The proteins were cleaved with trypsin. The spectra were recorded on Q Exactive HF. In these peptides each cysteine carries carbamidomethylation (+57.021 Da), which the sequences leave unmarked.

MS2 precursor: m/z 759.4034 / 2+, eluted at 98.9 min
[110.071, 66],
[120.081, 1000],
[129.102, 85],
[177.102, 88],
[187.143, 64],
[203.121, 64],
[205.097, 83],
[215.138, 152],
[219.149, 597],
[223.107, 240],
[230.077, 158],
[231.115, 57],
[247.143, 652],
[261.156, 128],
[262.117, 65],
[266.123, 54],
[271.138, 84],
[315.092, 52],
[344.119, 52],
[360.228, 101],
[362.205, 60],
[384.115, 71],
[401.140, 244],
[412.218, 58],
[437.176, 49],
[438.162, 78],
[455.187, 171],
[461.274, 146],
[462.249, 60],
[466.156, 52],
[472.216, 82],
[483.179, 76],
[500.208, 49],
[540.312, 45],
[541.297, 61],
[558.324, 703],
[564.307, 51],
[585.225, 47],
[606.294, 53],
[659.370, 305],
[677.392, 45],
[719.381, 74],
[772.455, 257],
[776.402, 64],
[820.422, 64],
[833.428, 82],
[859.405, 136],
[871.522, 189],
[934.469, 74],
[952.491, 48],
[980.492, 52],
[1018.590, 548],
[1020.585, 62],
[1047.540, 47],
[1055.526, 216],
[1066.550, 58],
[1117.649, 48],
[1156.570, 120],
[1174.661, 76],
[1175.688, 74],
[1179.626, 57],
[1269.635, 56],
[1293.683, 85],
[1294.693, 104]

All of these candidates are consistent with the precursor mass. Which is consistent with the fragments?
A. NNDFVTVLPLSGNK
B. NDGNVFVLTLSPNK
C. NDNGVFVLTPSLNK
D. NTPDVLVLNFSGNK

NDNGVFVLTPSLNK, candidate C.

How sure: near certain, 99%
Explained peaks:
  120.081 imm. F
  558.324 y5
  247.143 internal VF
  219.149 internal VF-CO
  1018.590 y9
  659.370 y6
  772.455 y7
  401.140 b4
  871.522 y8
  230.077 b2
  215.138 internal LT
  461.274 y4
  261.156 y2
  360.228 internal FVL
  129.102 y1-H2O
  271.138 internal NGV
  472.216 a5
  483.179 b5-NH3
  384.115 b4-NH3
  187.143 internal LT-CO
  541.297 y5-NH3
  412.218 internal PSLN
  344.119 b3
  500.208 b5
  1117.649 y10
  540.312 y5-H2O